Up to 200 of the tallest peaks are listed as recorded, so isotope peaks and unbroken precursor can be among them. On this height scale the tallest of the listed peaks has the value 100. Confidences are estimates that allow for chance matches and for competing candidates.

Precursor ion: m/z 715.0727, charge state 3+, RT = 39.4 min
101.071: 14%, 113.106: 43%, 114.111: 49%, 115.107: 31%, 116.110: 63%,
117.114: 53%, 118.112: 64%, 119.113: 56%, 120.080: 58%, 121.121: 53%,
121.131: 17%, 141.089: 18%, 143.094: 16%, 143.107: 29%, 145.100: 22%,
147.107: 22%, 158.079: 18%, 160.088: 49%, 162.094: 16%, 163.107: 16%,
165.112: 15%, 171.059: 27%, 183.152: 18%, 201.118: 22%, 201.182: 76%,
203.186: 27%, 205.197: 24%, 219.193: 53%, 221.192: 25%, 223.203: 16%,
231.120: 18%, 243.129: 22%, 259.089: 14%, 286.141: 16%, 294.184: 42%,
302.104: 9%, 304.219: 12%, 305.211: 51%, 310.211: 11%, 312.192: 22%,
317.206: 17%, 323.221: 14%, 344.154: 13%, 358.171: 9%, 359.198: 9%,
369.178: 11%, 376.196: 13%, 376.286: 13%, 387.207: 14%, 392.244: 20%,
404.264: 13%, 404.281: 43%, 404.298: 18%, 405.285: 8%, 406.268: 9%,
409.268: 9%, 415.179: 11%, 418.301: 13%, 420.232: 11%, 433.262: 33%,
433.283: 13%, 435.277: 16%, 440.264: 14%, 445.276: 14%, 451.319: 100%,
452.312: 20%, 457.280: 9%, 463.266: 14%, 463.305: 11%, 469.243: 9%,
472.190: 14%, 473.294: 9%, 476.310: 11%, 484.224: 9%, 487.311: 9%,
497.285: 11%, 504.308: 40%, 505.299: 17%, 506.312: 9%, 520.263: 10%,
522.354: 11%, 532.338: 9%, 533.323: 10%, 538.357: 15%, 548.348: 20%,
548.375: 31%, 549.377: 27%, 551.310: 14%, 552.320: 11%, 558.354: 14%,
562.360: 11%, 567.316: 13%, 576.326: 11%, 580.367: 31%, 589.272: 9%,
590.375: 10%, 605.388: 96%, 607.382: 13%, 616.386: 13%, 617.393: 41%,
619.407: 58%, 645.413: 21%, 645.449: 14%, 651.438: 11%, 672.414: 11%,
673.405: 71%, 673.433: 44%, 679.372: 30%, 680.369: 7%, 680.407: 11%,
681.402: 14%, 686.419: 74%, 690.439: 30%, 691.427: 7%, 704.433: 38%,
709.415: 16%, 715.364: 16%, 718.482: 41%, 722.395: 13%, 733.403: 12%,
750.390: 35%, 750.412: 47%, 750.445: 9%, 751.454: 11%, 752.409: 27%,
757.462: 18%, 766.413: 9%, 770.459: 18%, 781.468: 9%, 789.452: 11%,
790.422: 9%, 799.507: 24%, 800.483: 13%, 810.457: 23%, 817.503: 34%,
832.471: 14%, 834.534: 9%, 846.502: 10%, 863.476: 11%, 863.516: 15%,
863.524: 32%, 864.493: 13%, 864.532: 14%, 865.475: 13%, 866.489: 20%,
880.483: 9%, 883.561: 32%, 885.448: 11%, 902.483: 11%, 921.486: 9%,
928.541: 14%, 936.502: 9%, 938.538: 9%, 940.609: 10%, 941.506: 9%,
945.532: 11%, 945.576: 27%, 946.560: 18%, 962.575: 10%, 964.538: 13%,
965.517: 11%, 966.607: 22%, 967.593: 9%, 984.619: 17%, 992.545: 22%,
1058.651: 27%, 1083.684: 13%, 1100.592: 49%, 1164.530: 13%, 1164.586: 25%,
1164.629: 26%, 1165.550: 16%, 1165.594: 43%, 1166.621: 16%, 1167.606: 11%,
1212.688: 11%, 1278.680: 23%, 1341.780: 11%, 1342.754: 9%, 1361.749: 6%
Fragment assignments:
451.319,y1 +K(itraq8)
580.367,y2 +E
709.415,y3 +E
810.457,y4 +T
504.308,b2 +(itraq8)-QA
617.393,b3 +L
704.433,b4 +S
817.503,b5 +L
945.576,b6 +Q
1058.651,b7 +L
562.360,y2-18
921.486,y5-17
686.419,b4-18
799.507,b5-18
800.483,b5-17
928.541,b6-17
476.310,a2
101.071,immonium Q
113.106,tag reporter
114.111,tag reporter
115.107,tag reporter
116.110,tag reporter
117.114,tag reporter
118.112,tag reporter
119.113,tag reporter
121.121,tag reporter
Peptide matches:
  (itraq8)-QALSLQLFQTEEK(itraq8) (0.99)
PTMs: an iTRAQ 8-plex tag on the N-terminus and an iTRAQ 8-plex tag on K13
Chemical formula: C82[13C]14H159N23[15N]2O29
Matched intensity: 25%
Bonds covered: 10 of 12
Species: Mus musculus
Measured neutral mass: 2142.196 Da

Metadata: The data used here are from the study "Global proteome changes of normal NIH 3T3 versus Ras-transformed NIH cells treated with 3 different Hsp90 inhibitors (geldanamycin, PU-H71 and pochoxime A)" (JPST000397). Source species: Mus musculus. The sample: material: cultured fibroblast cells; time: 24 h treatment; medium: DMEM with 10% fetal bovine serum; mixed in run: normal NIH-3T3 and Ras-transformed NIH-3T3 cells treated with vehicle (DMSO), geldanamycin, PU-H71 or pochoxime A. Digestion was done with trypsin. Which instrument? TripleTOF 5600.